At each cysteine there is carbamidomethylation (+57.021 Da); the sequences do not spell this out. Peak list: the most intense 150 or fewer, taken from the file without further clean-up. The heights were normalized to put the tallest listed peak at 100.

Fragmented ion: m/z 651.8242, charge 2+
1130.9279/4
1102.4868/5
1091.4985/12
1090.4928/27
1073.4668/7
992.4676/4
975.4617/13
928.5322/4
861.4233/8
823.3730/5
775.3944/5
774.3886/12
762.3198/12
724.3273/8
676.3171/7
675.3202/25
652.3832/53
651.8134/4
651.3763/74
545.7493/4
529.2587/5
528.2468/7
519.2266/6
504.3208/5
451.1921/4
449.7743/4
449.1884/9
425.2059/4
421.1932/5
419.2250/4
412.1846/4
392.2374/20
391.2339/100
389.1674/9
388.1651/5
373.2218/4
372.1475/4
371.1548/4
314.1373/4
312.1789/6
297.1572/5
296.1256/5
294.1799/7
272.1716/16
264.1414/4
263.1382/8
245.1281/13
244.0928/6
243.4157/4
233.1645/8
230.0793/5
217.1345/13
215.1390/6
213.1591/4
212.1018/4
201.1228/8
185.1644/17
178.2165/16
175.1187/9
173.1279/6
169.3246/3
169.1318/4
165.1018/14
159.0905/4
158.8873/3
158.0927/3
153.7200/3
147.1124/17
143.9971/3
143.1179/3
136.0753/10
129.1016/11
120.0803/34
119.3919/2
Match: VLDNSVFSEHR - confident, 99%
Modified residues: none | Calculated mass: 1301.6364 Da | Precursor mass error: -2.0 ppm | Explained intensity: 27% | Cleavages seen: 8 of 10 | Neutral mass: 1301.634 Da | Stretches of unproven order: V1-L2, S8-E9
Annotated peaks: 120.0803 is F immonium; 1090.4928 is y9; 675.3202 is y5; 185.1644 is a2; 975.4617 is y8; 1091.4985 is y9+i; 774.3886 is y6; 175.1187 is y1; 861.4233 is y7; 676.3171 is y5+i; 528.2468 is y4; 1073.4668 is y9-17; 312.1789 is y2; 529.2587 is b5; 775.3944 is y6+i; 425.2059 is b4-17; 213.1591 is b2; 545.7493 is y9^2; 158.0927 is y1-17

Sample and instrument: This one is from Homo sapiens. Sample conditions: material: retinal pigment epithelium, organelle-enriched fraction; clinical group: early AMD (Minnesota Grading System stage 2). Protein digestion was performed with trypsin. Acquired on Orbitrap Fusion Lumos.